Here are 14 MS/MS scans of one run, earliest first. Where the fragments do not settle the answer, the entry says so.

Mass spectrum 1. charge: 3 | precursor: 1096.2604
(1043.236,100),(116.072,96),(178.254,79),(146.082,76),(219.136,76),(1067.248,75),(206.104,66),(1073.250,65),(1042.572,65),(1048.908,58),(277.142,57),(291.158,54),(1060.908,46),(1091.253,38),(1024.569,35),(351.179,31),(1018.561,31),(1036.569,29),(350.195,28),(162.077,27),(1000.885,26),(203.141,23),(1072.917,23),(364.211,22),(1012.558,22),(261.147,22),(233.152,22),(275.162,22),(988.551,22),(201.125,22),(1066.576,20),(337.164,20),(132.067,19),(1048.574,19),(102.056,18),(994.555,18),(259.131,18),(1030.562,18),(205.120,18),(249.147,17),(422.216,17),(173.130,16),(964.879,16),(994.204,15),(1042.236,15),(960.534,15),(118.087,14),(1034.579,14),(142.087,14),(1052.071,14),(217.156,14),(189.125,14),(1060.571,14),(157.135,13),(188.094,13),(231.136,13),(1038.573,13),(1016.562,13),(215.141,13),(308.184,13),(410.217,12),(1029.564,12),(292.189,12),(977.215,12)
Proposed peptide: unknown

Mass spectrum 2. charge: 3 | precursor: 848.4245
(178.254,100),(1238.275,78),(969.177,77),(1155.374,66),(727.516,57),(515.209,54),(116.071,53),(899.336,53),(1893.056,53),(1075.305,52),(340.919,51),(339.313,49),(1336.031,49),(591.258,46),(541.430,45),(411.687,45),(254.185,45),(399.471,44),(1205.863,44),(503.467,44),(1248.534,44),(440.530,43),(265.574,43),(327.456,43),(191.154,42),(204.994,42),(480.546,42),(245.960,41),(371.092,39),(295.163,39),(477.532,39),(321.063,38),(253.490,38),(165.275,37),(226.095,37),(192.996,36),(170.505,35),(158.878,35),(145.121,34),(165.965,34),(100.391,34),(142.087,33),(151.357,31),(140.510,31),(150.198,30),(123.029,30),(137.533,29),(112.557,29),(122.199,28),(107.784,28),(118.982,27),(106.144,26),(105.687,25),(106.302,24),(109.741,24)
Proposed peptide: unknown

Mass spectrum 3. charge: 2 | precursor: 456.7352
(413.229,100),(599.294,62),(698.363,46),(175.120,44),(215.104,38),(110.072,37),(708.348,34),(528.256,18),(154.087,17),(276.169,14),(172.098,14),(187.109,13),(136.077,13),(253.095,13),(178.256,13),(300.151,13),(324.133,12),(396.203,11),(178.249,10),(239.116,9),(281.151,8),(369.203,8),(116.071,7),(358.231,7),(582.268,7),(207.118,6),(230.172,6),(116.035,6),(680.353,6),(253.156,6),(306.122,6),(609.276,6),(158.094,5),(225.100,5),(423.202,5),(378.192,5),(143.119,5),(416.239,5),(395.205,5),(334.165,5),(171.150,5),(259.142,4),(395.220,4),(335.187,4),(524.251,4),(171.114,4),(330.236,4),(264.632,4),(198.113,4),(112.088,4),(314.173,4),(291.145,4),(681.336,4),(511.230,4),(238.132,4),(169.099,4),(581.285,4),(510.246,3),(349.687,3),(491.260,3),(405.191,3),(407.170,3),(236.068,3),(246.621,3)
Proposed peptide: unidentified

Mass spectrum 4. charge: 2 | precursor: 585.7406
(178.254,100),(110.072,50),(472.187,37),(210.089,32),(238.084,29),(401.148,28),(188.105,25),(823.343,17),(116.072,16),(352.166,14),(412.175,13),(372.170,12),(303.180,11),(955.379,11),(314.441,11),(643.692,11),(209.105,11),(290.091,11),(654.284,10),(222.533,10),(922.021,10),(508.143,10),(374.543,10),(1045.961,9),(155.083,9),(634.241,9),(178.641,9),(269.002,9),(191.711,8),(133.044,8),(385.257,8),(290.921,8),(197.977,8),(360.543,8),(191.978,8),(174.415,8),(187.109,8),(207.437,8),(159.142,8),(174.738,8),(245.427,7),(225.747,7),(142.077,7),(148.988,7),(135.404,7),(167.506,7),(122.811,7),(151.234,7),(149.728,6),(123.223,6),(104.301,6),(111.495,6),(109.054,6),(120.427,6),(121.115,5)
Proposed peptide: unidentified

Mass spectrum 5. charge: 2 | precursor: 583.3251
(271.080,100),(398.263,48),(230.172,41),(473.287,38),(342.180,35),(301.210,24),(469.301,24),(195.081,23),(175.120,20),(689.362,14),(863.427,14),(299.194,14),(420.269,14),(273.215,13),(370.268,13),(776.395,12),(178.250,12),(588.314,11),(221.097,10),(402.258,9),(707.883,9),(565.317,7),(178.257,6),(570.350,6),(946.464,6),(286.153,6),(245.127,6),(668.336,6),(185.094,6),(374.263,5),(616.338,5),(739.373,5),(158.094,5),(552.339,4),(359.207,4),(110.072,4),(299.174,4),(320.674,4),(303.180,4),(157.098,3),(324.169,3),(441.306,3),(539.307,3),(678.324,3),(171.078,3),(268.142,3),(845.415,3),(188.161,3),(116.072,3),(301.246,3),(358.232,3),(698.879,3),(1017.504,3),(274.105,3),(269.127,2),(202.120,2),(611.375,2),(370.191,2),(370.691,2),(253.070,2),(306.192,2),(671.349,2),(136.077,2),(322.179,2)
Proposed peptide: no peptide assigned

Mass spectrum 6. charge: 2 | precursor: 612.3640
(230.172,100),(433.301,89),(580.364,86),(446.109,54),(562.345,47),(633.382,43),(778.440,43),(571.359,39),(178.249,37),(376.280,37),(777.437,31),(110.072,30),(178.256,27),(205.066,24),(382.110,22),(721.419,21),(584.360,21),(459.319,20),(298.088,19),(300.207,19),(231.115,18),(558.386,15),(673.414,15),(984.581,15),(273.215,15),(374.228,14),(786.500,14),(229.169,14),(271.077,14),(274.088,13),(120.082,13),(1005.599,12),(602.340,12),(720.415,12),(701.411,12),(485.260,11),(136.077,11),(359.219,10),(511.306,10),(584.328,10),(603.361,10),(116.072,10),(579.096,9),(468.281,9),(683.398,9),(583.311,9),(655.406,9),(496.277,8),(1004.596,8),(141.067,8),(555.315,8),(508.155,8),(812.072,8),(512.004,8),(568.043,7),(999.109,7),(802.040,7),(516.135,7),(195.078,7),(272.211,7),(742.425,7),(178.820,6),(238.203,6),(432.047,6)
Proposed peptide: not identified

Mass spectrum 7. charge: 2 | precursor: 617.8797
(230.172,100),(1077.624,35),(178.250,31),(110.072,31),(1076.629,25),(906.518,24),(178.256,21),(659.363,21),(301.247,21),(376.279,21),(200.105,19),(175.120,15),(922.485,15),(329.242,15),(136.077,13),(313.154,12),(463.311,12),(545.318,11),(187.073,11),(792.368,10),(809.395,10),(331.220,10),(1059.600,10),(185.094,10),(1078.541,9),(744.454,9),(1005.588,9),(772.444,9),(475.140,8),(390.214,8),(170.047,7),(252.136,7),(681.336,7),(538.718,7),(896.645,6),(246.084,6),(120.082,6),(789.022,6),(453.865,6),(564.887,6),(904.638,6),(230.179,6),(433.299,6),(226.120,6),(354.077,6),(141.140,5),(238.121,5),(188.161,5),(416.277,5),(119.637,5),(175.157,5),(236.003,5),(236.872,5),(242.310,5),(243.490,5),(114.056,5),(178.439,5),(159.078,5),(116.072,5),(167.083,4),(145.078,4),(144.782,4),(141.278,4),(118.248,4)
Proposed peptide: (tmt)-VSENISK(tmt), 80%
Fragment assignments: 376.279 is y1; 463.311 is y2; 906.518 is y6; 329.242 is b1; 416.277 is b2; 545.318 is b3; 659.363 is b4; 772.444 is b5; 301.247 is a1; 744.454 is a5; 230.172 is cleaved tag

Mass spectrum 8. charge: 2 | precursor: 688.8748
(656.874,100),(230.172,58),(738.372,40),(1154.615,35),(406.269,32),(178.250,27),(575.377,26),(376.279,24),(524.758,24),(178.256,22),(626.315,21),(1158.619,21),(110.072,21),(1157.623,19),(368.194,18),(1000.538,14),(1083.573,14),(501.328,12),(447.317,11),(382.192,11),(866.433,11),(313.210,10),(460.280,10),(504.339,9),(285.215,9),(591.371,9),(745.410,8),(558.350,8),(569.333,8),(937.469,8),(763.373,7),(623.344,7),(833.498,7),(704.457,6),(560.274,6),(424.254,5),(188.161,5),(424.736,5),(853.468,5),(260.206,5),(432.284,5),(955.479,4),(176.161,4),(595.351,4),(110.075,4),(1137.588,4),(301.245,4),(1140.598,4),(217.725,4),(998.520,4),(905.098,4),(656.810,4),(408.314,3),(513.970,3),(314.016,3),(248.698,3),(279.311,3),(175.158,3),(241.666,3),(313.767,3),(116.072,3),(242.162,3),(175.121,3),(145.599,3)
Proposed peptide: (tmt)-M(ox)FYDQAK(tmt), 85%
Mods: a TMT 6/10/11-plex tag on the N-terminus, oxidation on M1 and a TMT 6/10/11-plex tag on K7 | Mass error: +10.1 ppm
Fragment assignments: 376.279 is y1; 447.317 is y2; 575.377 is y3; 853.468 is y5; 1000.538 is y6; 558.350 is y3-NH3; 460.280 is b2-CH4SO; 623.344 is b3-CH4SO; 738.372 is b4-CH4SO; 866.433 is b5-CH4SO; 937.469 is b6-CH4SO; 656.874 is parent-CH4SO²⁺; 230.172 is cleaved tag

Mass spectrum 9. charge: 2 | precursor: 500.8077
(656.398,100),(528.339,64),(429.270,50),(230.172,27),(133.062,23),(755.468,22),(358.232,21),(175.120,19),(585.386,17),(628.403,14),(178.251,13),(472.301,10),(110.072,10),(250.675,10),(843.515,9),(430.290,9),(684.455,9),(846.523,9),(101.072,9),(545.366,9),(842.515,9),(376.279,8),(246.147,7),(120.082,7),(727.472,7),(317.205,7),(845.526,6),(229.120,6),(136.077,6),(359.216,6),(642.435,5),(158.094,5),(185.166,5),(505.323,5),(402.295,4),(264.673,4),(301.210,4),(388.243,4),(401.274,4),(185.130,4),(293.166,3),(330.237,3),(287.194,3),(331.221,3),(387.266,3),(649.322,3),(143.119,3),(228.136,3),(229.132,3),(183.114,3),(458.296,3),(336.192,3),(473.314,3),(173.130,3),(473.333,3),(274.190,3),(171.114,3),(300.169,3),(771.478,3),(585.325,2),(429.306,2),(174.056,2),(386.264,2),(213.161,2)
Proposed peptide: (tmt)-QAVQVLN, 75%
Fragment assignments: 133.062 is y1; 246.147 is y2; 358.232 is b1; 429.270 is b2; 528.339 is b3; 656.398 is b4; 755.468 is b5; 228.136 is y2-H2O; 229.120 is y2-NH3; 330.237 is a1; 401.274 is a2; 628.403 is a4; 727.472 is a5; 143.119 is AV-CO internal; 171.114 is AV internal; 185.166 is VL-CO internal; 213.161 is VL internal; 101.072 is Imm-Q; 230.172 is cleaved tag

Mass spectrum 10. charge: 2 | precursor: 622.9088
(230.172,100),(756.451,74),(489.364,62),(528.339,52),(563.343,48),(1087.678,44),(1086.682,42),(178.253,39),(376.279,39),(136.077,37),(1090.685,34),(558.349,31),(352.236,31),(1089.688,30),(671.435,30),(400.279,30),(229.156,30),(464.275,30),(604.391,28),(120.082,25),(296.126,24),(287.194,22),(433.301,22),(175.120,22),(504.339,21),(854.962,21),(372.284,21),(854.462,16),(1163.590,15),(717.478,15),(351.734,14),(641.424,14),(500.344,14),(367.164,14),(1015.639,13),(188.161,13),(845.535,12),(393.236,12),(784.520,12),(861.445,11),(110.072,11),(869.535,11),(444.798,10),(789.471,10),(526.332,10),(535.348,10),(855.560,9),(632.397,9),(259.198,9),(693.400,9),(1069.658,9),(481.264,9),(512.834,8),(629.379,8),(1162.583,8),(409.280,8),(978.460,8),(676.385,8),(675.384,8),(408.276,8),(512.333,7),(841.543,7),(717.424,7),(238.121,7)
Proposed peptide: (tmt)-GLQIDLK(tmt), 90%
Mods: a TMT 6/10/11-plex tag on the N-terminus and a TMT 6/10/11-plex tag on K7 | Mass error: +10.0 ppm
Fragment assignments: 376.279 is y1; 489.364 is y2; 604.391 is y3; 717.478 is y4; 845.535 is y5; 287.194 is b1; 400.279 is b2; 528.339 is b3; 641.424 is b4; 756.451 is b5; 869.535 is b6; 259.198 is a1; 372.284 is a2; 500.344 is a3; 841.543 is a6; 230.172 is cleaved tag

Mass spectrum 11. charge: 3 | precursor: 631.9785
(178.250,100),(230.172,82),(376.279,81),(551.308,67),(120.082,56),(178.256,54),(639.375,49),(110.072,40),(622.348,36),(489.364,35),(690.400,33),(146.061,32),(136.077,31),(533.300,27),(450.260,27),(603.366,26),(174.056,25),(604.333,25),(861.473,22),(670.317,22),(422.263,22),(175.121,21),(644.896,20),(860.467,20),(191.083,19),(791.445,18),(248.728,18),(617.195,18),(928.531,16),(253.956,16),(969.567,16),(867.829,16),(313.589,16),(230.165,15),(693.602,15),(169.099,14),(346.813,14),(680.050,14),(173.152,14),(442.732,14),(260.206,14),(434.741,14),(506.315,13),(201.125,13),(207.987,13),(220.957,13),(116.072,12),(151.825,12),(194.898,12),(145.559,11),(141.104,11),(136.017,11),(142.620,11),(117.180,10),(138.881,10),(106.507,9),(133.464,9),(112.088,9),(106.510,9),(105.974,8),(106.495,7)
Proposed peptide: no reliable match

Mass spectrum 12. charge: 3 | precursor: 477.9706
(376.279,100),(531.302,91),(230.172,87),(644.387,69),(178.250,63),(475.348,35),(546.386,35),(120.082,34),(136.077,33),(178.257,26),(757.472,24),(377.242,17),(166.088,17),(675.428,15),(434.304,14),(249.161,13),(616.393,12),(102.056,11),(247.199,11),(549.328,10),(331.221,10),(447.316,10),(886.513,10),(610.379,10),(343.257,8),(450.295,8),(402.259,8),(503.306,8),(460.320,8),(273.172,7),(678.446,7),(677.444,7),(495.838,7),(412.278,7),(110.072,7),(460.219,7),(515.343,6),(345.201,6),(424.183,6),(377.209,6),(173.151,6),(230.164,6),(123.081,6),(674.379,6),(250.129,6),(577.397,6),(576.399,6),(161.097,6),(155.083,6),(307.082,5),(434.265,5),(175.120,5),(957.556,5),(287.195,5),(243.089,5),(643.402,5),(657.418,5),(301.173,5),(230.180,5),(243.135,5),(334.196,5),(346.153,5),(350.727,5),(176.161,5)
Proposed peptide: (tmt)-TAEILEAVK(tmt), 99%
Mods: a TMT 6/10/11-plex tag on the N-terminus and a TMT 6/10/11-plex tag on K9 | Mass error: +10.4 ppm
Fragment assignments: 376.279 is y1; 475.348 is y2; 546.386 is y3; 675.428 is y4; 331.221 is b1; 402.259 is b2; 531.302 is b3; 644.387 is b4; 757.472 is b5; 886.513 is b6; 957.556 is b7; 657.418 is y4-H2O; 503.306 is a3; 616.393 is a4; 243.135 is EI internal; 102.056 is Imm-E; 230.172 is cleaved tag

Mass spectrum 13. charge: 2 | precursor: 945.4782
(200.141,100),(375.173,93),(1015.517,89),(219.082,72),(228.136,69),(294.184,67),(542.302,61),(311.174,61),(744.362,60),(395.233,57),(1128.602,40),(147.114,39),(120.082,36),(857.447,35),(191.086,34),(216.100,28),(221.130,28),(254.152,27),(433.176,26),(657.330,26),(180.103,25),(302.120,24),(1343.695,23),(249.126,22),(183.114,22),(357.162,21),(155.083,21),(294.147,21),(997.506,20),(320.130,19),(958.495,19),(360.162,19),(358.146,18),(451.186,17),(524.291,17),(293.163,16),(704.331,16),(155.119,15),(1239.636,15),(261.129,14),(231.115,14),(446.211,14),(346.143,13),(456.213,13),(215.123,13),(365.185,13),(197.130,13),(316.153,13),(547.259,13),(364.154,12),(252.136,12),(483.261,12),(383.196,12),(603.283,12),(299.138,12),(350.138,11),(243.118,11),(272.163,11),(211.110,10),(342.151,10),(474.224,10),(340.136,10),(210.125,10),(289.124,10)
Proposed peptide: not identified

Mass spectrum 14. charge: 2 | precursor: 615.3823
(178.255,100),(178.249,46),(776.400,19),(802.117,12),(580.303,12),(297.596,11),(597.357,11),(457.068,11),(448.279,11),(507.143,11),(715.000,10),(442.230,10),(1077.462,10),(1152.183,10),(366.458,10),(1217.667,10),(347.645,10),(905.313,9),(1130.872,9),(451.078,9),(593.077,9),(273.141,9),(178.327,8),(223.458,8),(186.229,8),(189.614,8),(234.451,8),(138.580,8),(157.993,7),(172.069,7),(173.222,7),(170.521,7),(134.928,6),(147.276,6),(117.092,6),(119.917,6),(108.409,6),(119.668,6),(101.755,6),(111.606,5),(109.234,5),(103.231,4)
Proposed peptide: no reliable match

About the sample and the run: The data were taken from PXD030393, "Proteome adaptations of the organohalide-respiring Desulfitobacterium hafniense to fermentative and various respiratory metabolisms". The sample analysed here came from Desulfitobacterium hafniense DCB-2. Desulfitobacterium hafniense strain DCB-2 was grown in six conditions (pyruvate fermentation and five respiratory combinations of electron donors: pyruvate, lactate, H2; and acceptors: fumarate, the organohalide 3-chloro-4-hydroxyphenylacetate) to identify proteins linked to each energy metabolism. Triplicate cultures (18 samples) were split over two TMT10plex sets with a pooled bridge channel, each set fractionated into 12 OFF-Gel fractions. Sample details: strain: DCB-2; material: cells; extract: OFF-Gel peptide fraction; fraction: 04. The protease here was trypsin. Note that the data were acquired on Orbitrap Fusion Lumos with HCD fragmentation.